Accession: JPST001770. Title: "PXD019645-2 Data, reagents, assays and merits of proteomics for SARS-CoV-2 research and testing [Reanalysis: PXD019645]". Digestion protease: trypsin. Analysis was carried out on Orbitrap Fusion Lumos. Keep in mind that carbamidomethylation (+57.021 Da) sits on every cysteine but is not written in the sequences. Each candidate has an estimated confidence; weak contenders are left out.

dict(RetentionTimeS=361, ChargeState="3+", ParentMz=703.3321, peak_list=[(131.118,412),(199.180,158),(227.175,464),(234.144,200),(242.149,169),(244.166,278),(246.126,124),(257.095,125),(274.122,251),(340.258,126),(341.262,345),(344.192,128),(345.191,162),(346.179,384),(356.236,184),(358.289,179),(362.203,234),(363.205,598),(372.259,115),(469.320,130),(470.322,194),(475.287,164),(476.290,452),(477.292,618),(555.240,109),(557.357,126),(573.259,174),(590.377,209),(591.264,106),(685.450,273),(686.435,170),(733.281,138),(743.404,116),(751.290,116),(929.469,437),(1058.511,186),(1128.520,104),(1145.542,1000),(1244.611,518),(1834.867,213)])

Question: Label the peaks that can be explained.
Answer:
  242.149 y4-NH3^2+
  244.166 y2
  246.126 a2
  274.122 b2
  372.259 y3
  733.281 b7-H2O
  743.404 y6
  751.290 b7
  929.469 y8
  1058.511 y9
  1128.520 y10-NH3
  1145.542 y10
  1244.611 y11
  1834.867 y17

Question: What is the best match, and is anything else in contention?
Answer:
1. LCSSSDTLVSEGEENQKPK	high

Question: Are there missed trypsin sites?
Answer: Missed cleavages: none.

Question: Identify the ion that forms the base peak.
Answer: m/z 1145.542 is assigned as y10, that is, the last 10 residues (SEGEENQKPK), charge 1+.

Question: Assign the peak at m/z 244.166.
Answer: At m/z 244.166 the ion is y2, which denotes the last 2 residues (PK), charge 1+.

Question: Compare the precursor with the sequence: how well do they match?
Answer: Referenced to the computed m/z of 703.3319, the error is +0.3 ppm.